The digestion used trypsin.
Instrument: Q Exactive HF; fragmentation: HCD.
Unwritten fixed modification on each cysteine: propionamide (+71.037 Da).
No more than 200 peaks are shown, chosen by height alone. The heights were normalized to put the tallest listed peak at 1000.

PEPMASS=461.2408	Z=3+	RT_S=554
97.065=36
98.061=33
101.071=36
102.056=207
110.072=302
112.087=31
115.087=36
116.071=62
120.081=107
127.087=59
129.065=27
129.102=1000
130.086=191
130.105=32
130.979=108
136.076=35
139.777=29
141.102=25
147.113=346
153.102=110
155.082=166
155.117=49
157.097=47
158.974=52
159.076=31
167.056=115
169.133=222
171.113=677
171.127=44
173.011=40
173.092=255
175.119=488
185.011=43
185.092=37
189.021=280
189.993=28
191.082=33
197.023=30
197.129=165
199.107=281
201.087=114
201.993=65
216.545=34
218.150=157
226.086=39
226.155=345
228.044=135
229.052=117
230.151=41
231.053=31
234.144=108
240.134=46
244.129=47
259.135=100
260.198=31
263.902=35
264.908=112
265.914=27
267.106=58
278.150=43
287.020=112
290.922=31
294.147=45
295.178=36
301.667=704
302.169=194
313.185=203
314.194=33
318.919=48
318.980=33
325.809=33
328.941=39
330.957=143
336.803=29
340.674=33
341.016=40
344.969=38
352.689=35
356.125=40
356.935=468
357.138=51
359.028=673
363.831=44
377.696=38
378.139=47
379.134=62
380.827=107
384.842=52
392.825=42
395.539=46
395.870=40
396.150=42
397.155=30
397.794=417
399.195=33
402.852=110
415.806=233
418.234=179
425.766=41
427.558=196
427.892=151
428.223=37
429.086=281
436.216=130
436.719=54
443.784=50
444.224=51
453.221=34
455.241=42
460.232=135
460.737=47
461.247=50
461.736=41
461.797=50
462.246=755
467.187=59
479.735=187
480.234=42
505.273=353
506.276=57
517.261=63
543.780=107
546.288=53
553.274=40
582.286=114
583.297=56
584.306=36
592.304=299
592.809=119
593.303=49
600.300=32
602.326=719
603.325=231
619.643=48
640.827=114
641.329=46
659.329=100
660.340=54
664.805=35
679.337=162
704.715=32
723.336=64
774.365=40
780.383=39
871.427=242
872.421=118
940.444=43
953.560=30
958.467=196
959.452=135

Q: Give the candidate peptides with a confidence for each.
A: TPPKSPGDPSKDR
ID confidence: 99%

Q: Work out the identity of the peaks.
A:
  112.09 imm. R-NH3
  171.11 a2
  175.12 y1
  199.11 b2
  278.15 b3-H2O
  295.18 internal PKS-H2O
  301.67 y5^2
  302.17 y5^2 M+1
  313.19 internal PKS
  357.14 internal SPGD
  418.23 y3
  427.56 y12^3
  427.89 y12^3 M+1
  428.22 y12^3 M+2
  436.22 y8^2
  436.72 y8^2 M+1
  455.24 parent-H2O^3
  479.74 y9^2
  480.23 y9^2 M+1
  505.27 y4
  506.28 y4 M+1
  543.78 y10^2
  582.29 internal PKSPGD
  583.30 y11-H2O^2
  592.30 y11^2
  592.81 y11^2 M+1
  602.33 y5
  603.33 y5 M+1
  640.83 y12^2
  641.33 y12^2 M+1
  774.37 y7
  780.38 b8
  871.43 y8
  940.44 y9-H2O
  958.47 y9